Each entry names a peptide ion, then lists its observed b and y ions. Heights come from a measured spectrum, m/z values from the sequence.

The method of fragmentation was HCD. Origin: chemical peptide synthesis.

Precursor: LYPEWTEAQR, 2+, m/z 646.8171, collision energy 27
• 277.155 — 0.05 = b2
• 374.207 — 0.03 = b3
• 503.250 — 0.03 = b4
• 508.743 — 1.00 = y8++
• 590.275 — 0.05 = y9++
• 604.305 — 0.08 = y5
• 790.377 — 0.20 = b6
• 919.420 — 0.07 = b7
• 1016.480 — 0.31 = y8

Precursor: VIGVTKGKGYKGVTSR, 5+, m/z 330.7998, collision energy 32
• 175.119 — 0.30 = y1
• 182.103 — 0.02 = y3++
• 213.160 — 0.03 = b2
• 262.151 — 0.23 = y2
• 270.181 — 0.02 = b3
• 324.195 — 0.11 = y6++
• 351.533 — 0.01 = y10+++
• 363.199 — 0.46 = y3
• 394.231 — 0.07 = y11+++
• 405.727 — 0.02 = y7++
• 427.914 — 0.27 = y12+++
• 434.238 — 0.10 = y8++
• 460.937 — 0.04 = y13+++
• 462.267 — 0.13 = y4
• 479.944 — 0.24 = y14+++
• 498.285 — 0.08 = y9++
• 519.289 — 1.00 = y5
• 526.796 — 0.58 = y10++
• 566.348 — 0.03 = b11++
• 590.844 — 0.30 = y11++
• 641.367 — 0.35 = y12++
• 647.383 — 0.18 = y6
• 719.412 — 0.01 = y14++
• 810.447 — 0.05 = y7
• 867.468 — 0.18 = y8
• 995.563 — 0.02 = y9
• 1052.585 — 0.08 = y10

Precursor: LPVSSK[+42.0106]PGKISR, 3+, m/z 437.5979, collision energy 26
• 211.144 — 0.08 = b2
• 262.151 — 0.02 = y2
• 329.206 — 0.07 = y6++
• 375.235 — 0.05 = y3
• 414.259 — 0.07 = y7++
• 457.775 — 0.08 = y8++
• 501.291 — 1.00 = y9++
• 503.330 — 0.02 = y4
• 550.825 — 0.67 = y10++
• 560.352 — 0.03 = y5
• 599.351 — 0.50 = y11++
• 657.404 — 0.35 = y6
• 827.510 — 0.02 = y7
• 914.542 — 0.03 = y8
• 1001.574 — 0.08 = y9

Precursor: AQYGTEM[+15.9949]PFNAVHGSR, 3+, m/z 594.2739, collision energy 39
• 175.119 — 0.09 = y1
• 200.103 — 0.56 = b2
• 228.619 — 0.09 = y4++
• 262.151 — 0.04 = y2
• 319.172 — 0.33 = y3
• 363.166 — 0.03 = b3
• 370.694 — 0.02 = y7++
• 444.228 — 0.04 = y8++
• 456.231 — 0.52 = y4
• 492.754 — 0.21 = y9++
• 555.300 — 0.20 = y5
• 566.272 — 0.05 = y10++
• 626.337 — 0.24 = y6
• 740.380 — 0.37 = y7
• 887.448 — 0.18 = y8
• 984.501 — 1.00 = y9
• 1131.536 — 0.03 = y10

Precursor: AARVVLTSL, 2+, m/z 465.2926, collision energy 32
• 132.102 — 0.63 = y1
• 143.081 — 0.04 = b2
• 219.134 — 1.00 = y2
• 249.163 — 0.06 = b5++
• 299.183 — 0.11 = b3
• 305.705 — 0.02 = b6++
• 320.182 — 0.05 = y3
• 356.229 — 0.06 = b7++
• 398.251 — 0.09 = b4
• 497.319 — 0.55 = b5
• 610.404 — 0.91 = b6
• 711.451 — 0.64 = b7
• 787.504 — 0.02 = y7
• 798.483 — 0.44 = b8

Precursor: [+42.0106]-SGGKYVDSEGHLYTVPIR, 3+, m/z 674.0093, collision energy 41
• 175.119 — 0.46 = y1
• 187.071 — 0.10 = b2
• 244.093 — 0.06 = b3
• 288.203 — 0.05 = y2
• 372.188 — 0.06 = b4
• 385.256 — 0.50 = y3
• 484.324 — 0.19 = y4
• 499.793 — 0.08 = y8++
• 535.251 — 0.24 = b5
• 580.254 — 0.08 = b11++
• 585.372 — 0.39 = y5
• 634.320 — 0.10 = b6
• 748.435 — 1.00 = y6
• 861.519 — 0.69 = y7
• 998.578 — 0.09 = y8
• 1022.443 — 0.06 = b10
• 1055.600 — 0.14 = y9
• 1184.642 — 0.06 = y10

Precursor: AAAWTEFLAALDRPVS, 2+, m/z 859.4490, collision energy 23
• 143.081 — 0.06 = b2
• 214.119 — 0.11 = b3
• 302.171 — 0.36 = y3
• 400.198 — 0.17 = b4
• 458.272 — 0.14 = y4
• 501.246 — 0.15 = b5
• 573.299 — 0.44 = y5
• 630.288 — 0.16 = b6
• 686.383 — 0.49 = y6
• 708.867 — 0.10 = b13++
• 752.893 — 0.13 = y13++
• 757.420 — 0.81 = y7
• 777.357 — 0.14 = b7
• 788.412 — 0.05 = y14++
• 806.928 — 0.11 = b15++
• 828.457 — 1.00 = y8
• 890.441 — 0.26 = b8
• 941.541 — 0.57 = y9
• 961.478 — 0.24 = b9
• 1032.515 — 0.15 = b10
• 1088.610 — 0.44 = y10
• 1145.599 — 0.06 = b11
• 1217.652 — 0.33 = y11
• 1318.700 — 0.44 = y12
• 1416.727 — 0.24 = b13

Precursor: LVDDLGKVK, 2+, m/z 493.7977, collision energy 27
• 147.113 — 0.04 = y1
• 213.160 — 0.27 = b2
• 246.181 — 0.03 = y2
• 328.187 — 0.04 = b3
• 374.276 — 0.01 = y3
• 387.721 — 0.05 = y7++
• 431.298 — 0.09 = y4
• 437.256 — 0.13 = y8++
• 443.214 — 0.04 = b4
• 544.382 — 0.11 = y5
• 659.409 — 0.11 = y6
• 774.436 — 1.00 = y7
• 840.483 — 0.03 = b8
• 873.504 — 0.16 = y8

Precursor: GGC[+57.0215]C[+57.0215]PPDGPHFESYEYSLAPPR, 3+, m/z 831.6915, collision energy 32
• 115.050 — 0.06 = b2
• 175.119 — 0.06 = y1
• 272.172 — 0.03 = y2
• 275.081 — 0.37 = b3
• 369.224 — 0.27 = y3
• 435.112 — 0.04 = b4
• 440.262 — 0.15 = y4
• 532.164 — 0.01 = b5
• 553.346 — 0.07 = y5
• 640.378 — 0.15 = y6
• 798.378 — 0.03 = y13++
• 803.441 — 0.13 = y7
• 846.904 — 0.01 = y14++
• 875.415 — 0.10 = y15++
• 932.484 — 0.07 = y8
• 932.929 — 0.04 = y16++
• 981.455 — 0.20 = y17++
• 1029.981 — 1.00 = y18++
• 1095.547 — 0.03 = y9
• 1109.997 — 0.07 = y19++
• 1182.579 — 0.07 = y10
• 1311.622 — 0.07 = y11
• 1458.690 — 0.05 = y12
• 1595.749 — 0.01 = y13
• 1692.802 — 0.02 = y14
• 1749.823 — 0.02 = y15

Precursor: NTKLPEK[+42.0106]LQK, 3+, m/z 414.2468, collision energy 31
• 147.113 — 0.37 = y1
• 194.631 — 0.03 = y3++
• 216.098 — 0.04 = b2
• 275.171 — 0.23 = y2
• 388.255 — 0.54 = y3
• 392.732 — 0.40 = y6++
• 449.274 — 0.04 = y7++
• 457.277 — 0.16 = b4
• 558.361 — 0.45 = y4
• 687.404 — 0.16 = y5
• 784.456 — 1.00 = y6
• 897.540 — 0.24 = y7

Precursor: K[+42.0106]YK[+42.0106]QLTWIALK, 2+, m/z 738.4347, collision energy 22
• 147.113 — 0.24 = y1
• 260.197 — 0.22 = y2
• 331.234 — 0.58 = y3
• 334.176 — 0.50 = b2
• 444.318 — 0.23 = y4
• 504.282 — 0.65 = b3
• 571.850 — 0.16 = y9++
• 573.321 — 0.13 = b8++
• 608.840 — 0.41 = b9++
• 630.397 — 0.24 = y5
• 632.340 — 0.22 = b4
• 653.382 — 0.11 = y10++
• 665.382 — 0.08 = b10++
• 731.445 — 0.50 = y6
• 745.424 — 0.27 = b5
• 844.529 — 0.38 = y7
• 846.472 — 0.14 = b6
• 972.588 — 0.72 = y8
• 1032.551 — 0.20 = b7
• 1142.693 — 1.00 = y9
• 1145.635 — 0.34 = b8
• 1216.672 — 0.16 = b9
• 1305.757 — 0.12 = y10
• 1329.757 — 0.16 = b10